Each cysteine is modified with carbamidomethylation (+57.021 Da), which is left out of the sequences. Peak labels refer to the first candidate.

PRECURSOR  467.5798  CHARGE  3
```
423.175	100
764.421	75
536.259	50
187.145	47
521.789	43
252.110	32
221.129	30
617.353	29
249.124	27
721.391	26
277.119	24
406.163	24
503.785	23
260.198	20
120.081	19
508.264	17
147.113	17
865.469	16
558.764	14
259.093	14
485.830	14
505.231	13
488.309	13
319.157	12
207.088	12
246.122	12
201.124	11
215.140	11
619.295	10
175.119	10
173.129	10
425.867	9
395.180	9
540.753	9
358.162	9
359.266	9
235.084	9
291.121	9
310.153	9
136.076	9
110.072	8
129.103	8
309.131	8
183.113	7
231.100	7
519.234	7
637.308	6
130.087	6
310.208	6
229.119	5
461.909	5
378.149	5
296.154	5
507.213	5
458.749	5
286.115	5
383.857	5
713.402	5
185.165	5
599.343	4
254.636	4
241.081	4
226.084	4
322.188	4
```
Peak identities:
- 147.113: y1
- 260.198: y2
- 359.266: y3
- 488.309: y4
- 617.353: y5
- 764.421: y6
- 865.469: y7
- 252.110: b2
- 309.131: b3
- 423.175: b4
- 536.259: b5
- 637.308: b6
- 319.157: b6²⁺
- 129.103: y1-H2O
- 130.087: y1-NH3
- 599.343: y5-H2O
- 235.084: b2-NH3
- 291.121: b3-H2O
- 519.234: b5-NH3
- 619.295: b6-H2O
- 310.153: b6-H2O²⁺
- 395.180: a4
- 508.264: a5
- 187.145: int IT-CO
- 201.124: int EV-CO
- 215.140: int IT
- 221.129: int TF-CO
- 229.119: int EV
- 231.100: int EE-CO
- 241.081: int EE-H2O
- 249.124: int TF
- 259.093: int EE
- 277.119: int FE
- 286.115: int NGN
- 358.162: int EEV
- 406.163: int FEE
- 505.231: int FEEV
- 507.213: int TFEE
- 110.072: imm. H
- 120.081: imm. F
Top candidate: HNGNITFEEVIK
How sure: 99%
Modified residues: none; Elemental formula: C62H97N17O20; Calculated monoisotopic mass: 1399.7096 Da; Bond coverage: 10 of 11; Organism: Mytilus galloprovincialis; Observed mass: 1399.718 Da

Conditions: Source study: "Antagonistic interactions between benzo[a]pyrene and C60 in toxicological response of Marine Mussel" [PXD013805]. The sample derives from Mytilus galloprovincialis. Sample details: material: digestive gland. Digestion was done with trypsin. Recorded on LTQ Orbitrap Velos.